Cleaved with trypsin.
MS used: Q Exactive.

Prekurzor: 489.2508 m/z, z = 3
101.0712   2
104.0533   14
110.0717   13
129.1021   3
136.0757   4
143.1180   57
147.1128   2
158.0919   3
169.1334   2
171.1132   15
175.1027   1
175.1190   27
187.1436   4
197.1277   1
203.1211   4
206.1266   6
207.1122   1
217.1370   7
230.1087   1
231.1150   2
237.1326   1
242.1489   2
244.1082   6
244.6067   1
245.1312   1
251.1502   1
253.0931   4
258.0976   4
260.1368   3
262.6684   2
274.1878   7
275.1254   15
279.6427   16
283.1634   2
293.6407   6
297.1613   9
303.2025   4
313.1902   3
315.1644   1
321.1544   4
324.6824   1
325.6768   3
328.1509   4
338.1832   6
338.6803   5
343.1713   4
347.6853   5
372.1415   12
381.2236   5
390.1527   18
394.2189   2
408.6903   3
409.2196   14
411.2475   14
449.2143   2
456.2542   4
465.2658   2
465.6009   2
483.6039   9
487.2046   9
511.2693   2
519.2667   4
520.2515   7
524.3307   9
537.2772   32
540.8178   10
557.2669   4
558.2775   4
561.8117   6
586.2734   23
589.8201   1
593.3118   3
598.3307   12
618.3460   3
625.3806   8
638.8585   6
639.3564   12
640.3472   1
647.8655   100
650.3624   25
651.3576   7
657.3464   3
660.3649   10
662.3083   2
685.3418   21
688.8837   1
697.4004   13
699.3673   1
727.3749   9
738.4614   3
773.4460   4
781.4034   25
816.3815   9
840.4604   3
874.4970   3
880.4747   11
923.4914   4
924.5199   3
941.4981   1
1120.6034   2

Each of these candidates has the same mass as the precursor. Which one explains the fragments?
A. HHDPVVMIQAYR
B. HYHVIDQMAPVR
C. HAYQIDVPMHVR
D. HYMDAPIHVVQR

Choice A (HHDPVVMIQAYR). Matched ions (b and y): 17 for A, 3 for B, 4 for C and 1 for D.

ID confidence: firm
Annotation:
101.07,imm Q
104.05,imm M
110.07,imm H
136.08,imm Y
158.09,y1-NH3
175.12,y1
244.11,b4++
275.13,b2
293.64,b5++
321.15,y2-NH3
338.18,y2
343.17,b6++
372.14,b3-H2O
390.15,b3
408.69,b7++
409.22,y3
449.21,int HDPV
487.20,b4
519.27,y4-H2O
520.25,y4-NH3
537.28,y4
558.28,a5
586.27,b5
650.36,y5
657.35,a6
685.34,b6
781.40,y6
816.38,b7
880.47,y7
Likely also present: AVVDRGELTLHVR (3+), giving b2 171.11, y2 274.19, y3 411.25, y4 524.33, b6 598.33, y5 625.38, b7 727.37, y6 738.46, b8 840.46